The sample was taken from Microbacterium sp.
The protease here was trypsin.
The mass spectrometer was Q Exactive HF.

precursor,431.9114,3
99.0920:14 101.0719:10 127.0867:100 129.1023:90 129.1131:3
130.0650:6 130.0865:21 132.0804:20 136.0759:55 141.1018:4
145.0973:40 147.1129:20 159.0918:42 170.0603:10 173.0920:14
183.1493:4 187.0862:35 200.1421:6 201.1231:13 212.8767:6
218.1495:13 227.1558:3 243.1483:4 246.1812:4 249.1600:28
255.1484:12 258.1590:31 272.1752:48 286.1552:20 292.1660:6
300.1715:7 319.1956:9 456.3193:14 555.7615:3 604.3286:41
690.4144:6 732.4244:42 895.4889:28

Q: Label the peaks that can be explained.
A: 129.1023: y1-H2O; 130.0865: y1-NH3; 136.0759: imm. Y; 145.0973: int TA-CO; 147.1129: y1; 159.0918: imm. W; 173.0920: int TA; 201.1231: y2-NH3; 218.1495: y2; 258.1590: a2; 272.1752: int WI-CO; 286.1552: b2; 292.1660: int YK; 300.1715: int WI; 319.1956: y3; 604.3286: y6; 732.4244: y7; 895.4889: y8

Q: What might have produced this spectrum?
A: VWIYKGDLTAK
Chance of being right: 99%
Also possible: none close

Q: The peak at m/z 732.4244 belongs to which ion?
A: The peak at m/z 732.4244 is the ion y7, which here means the last 7 residues (KGDLTAK), charge 1+.

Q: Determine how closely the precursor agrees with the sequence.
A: Error in ppm: -0.4 (calculated m/z 431.9116).

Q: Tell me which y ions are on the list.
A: y1, y2, y3, y6, y7 and y8.